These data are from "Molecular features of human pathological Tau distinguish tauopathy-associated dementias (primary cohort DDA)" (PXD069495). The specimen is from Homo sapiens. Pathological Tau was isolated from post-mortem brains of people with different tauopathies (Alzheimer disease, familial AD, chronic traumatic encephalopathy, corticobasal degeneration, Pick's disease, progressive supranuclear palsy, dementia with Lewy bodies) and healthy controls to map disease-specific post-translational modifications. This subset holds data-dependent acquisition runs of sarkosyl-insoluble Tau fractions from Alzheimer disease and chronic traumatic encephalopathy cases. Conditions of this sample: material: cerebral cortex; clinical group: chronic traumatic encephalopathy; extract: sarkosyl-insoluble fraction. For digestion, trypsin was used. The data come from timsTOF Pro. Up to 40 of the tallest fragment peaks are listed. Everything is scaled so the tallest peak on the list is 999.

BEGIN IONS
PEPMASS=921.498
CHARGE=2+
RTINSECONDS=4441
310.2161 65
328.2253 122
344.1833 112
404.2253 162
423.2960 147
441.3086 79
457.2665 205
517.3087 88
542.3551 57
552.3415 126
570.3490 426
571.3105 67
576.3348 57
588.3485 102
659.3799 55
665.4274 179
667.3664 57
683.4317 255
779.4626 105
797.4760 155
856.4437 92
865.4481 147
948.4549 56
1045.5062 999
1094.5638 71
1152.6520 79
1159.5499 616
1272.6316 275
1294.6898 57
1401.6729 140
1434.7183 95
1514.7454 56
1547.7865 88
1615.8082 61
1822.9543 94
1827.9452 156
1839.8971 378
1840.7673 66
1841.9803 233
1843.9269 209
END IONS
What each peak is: 404.2253 y3, 517.3087 y4, 588.3485 y5, 659.3799 y6, 948.4549 y8, 1045.5062 y9, 1159.5499 y10, 1272.6316 y11, 1401.6729 y12, 1514.7454 y13, 1615.8082 y14, 328.2253 b3, 441.3086 b4, 570.3490 b5, 683.4317 b6, 797.4760 b7, 856.4437 y15-NH3^2+, 310.2161 b3-H2O, 423.2960 b4-H2O, 552.3415 b5-H2O, 665.4274 b6-H2O, 779.4626 b7-H2O, 542.3551 a5, 1841.9803 p, 344.1833 internal-TIE, 457.2665 internal-ITIE
Sequence: LITIEINPDC[Propionamide]AAITQR, near certain
Elemental formula: C79H136N22O26S
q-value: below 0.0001
Protein: Catechol O-methyltransferase (COMT, P21964)
Residues: 136-151
Protein's organism: Homo sapiens
Precursor neutral mass: 1840.981 Da
Order not fixed by the main ion series: D9-C10, T14-R16